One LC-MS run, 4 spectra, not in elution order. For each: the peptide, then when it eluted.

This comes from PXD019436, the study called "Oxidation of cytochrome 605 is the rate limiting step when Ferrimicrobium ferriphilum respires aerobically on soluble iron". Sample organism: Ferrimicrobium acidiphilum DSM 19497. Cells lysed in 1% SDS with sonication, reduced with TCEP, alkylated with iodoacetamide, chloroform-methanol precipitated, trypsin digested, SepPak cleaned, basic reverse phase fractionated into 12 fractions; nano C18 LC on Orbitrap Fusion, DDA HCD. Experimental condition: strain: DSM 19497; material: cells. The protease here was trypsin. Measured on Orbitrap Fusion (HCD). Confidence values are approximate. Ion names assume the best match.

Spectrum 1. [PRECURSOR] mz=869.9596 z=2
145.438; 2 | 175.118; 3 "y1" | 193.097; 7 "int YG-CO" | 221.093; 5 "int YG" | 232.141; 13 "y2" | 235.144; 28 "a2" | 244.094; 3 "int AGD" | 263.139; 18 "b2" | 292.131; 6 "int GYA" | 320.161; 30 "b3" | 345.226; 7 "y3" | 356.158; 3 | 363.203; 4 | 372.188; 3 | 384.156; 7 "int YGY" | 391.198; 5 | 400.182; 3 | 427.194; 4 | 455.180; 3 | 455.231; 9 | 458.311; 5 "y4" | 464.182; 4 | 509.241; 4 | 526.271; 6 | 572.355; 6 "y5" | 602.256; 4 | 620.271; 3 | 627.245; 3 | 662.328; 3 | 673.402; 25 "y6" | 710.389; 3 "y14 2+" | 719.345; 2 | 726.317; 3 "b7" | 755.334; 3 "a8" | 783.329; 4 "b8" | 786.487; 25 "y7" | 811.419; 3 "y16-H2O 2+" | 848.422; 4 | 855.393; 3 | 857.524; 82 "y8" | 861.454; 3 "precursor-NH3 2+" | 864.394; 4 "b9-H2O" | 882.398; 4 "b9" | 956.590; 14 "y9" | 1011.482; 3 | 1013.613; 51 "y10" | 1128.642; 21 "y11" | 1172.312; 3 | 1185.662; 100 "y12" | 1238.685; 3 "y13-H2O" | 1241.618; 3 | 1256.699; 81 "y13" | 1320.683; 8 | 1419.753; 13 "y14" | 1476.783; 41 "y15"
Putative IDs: {"VYGYAGDGVALTNLIGR": 0.99}
Elution time: 42.7 minutes

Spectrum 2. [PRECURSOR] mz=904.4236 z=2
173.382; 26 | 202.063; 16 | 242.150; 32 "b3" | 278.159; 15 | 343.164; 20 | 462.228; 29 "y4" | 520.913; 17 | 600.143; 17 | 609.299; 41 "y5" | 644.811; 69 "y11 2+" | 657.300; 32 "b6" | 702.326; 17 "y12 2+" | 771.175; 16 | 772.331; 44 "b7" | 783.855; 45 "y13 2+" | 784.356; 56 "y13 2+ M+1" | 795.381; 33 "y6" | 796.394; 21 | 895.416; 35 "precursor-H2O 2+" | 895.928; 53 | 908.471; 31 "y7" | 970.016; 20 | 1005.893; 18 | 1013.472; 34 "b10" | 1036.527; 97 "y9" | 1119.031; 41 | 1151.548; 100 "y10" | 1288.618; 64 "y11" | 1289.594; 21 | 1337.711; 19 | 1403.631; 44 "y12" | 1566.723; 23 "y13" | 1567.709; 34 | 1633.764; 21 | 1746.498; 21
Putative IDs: {"GAIYDHDGALWFASER": 0.99}
Elution time: 33.4 minutes

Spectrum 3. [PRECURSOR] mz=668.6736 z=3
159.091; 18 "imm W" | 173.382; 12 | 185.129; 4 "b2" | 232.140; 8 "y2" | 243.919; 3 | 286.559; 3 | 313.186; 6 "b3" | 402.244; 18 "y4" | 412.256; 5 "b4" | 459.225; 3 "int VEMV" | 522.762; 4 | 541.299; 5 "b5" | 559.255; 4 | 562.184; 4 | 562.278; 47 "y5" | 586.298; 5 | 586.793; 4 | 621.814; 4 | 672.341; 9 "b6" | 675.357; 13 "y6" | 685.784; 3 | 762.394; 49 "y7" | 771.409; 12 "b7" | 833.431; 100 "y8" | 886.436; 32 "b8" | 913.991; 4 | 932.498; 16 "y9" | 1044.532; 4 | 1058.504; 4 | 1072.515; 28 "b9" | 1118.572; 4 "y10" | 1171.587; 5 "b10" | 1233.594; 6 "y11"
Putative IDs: {"IAQVEMVDWVASLC[+57.0215]GIGR": 0.99}
Elution time: 47.6 minutes

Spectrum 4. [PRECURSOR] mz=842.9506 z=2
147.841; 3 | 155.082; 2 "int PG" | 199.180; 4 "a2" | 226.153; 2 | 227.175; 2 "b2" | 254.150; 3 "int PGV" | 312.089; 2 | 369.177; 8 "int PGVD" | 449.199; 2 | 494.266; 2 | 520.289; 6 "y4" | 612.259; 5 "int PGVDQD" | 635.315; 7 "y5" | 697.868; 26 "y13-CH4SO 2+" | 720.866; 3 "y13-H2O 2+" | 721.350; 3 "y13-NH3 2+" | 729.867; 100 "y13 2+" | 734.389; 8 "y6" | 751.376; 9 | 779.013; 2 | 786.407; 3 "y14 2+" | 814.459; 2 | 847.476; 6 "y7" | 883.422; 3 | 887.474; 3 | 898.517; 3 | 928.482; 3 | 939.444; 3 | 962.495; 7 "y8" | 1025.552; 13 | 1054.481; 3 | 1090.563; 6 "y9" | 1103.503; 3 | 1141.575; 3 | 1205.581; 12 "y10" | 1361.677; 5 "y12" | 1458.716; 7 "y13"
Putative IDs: {"LLPGVDQDLVDVM[+15.9949]VR": 0.99}
Elution time: 53.4 minutes